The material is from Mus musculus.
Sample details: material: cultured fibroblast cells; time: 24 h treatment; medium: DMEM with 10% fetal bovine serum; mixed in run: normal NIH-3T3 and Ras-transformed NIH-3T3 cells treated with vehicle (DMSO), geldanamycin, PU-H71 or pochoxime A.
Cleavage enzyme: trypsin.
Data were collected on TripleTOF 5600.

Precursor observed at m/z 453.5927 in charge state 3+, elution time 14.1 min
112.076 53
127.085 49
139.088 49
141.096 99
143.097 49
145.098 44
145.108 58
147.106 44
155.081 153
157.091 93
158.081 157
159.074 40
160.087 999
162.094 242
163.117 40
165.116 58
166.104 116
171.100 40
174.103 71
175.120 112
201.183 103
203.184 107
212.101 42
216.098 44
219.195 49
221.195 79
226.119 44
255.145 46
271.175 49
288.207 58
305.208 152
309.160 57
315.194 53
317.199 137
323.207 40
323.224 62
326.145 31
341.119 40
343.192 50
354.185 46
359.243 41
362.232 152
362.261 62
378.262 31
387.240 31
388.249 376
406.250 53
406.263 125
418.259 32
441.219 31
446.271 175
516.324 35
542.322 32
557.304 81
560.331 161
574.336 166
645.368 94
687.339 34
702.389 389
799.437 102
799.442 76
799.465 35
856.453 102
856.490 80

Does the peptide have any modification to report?
Reportable modification: yes; an iTRAQ 8-plex tag on the N-terminus.

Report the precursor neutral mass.
Mass (neutral) 1357.756 Da, computed as (m/z − 1.00728) × 3.

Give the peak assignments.
- y1, 175.120
- y2, 288.207
- y3, 359.243
- y4, 446.271
- y5, 574.336
- y6, 645.368
- y7, 702.389
- y8, 799.442
- y9, 856.453
- b1, 406.263
- b3, 560.331
- y2-NH3, 271.175
- y5-NH3, 557.304
- b3-H2O, 542.322
- a1, 378.262
- int(GPG), 212.101
- int(PGA), 226.119

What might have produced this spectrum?
[iTRAQ8plex]-TPGPGAQSALR [confident, 99%]

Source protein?
Small ribosomal subunit protein uS11 (Rps14, P62264), residues 107 to 117.

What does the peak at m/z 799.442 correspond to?
Assignment for m/z 799.442: y8, i.e. the last 8 residues (PGAQSALR), charge 1+.

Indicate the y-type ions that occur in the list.
y1, y2, y3, y4, y5, y6, y7, y8 and y9.

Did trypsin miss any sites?
The peptide contains none.